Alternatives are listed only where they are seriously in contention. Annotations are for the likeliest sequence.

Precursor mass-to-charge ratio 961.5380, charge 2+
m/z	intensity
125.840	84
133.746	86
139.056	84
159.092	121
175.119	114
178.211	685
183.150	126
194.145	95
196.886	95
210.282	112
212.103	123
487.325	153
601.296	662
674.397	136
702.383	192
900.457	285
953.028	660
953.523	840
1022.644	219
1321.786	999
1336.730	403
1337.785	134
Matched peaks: y1 175.119, y9 1022.644, y12 1321.786, b5 601.296, b8 900.457, b12 1336.730, precursor-NH3++ 953.028, int. PN 212.103, precursor-NH3++ 13C 953.523
Match: RESIDVAEPIILPNLSR
Estimated confidence: 0.90
Other possibilities: nothing close
PTMs: none
Calculated mass: 1921.0633 Da
Error: -1.0 ppm
Share of listed intensity explained: 67%
Backbone bonds with an ion: 4 of 16
Organism: Trichoplusia ni
Measured neutral mass: 1921.061 Da
Order not fixed by the main ion series: R1-D5, V6-E8, P9-L12, P13-S16

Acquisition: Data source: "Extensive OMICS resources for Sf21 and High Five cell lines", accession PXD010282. The study's record names Spodoptera frugiperda and Trichoplusia ni. Experimental condition: strain: High Five; material: cells; extract: tryptic peptides, high pH reversed-phase prefractionated; method: MaxQuant Andromeda peak list, HCD FTMS. Proteins were proteolysed with trypsin. The software merged each recognised isotope cluster into one peak at charge 1.